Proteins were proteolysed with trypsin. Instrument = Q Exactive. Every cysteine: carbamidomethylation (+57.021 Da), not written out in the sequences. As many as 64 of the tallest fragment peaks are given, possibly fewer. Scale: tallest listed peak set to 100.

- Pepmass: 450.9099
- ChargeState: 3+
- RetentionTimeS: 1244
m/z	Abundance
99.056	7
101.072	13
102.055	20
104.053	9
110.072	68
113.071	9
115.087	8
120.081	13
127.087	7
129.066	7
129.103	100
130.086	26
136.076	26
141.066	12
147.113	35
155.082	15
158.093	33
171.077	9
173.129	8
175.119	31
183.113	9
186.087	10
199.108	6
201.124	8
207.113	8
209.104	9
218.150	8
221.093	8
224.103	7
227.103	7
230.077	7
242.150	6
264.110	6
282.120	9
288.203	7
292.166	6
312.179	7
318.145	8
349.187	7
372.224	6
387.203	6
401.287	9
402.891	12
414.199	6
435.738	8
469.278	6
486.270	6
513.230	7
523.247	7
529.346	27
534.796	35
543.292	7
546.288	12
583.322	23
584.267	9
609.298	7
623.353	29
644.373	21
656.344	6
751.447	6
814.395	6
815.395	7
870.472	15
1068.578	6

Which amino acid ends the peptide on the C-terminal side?
Residue: lysine (K).

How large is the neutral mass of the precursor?
Take the m/z, subtract 1.00728, multiply what remains by 3, and you get 1349.708 Da.

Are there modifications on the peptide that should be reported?
No modification to report.

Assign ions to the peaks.
129.103 (y1-H2O); 130.086 (y1-NH3); 136.076 (immonium Y); 147.113 (y1); 158.093 (a2); 186.087 (b2); 201.124 (y2-NH3); 218.150 (y2); 312.179 (y7++); 318.145 (internal-PGY); 349.187 (internal-GYK); 372.224 (y4); 469.278 (y5); 486.270 (y10++); 534.796 (y11++); 543.292 (internal-PPGYK); 583.322 (y12++); 623.353 (y7); 751.447 (y8); 1068.578 (y11)

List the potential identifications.
NAPPGYKPGPPGAK (confidence 99%)

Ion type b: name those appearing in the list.
b2.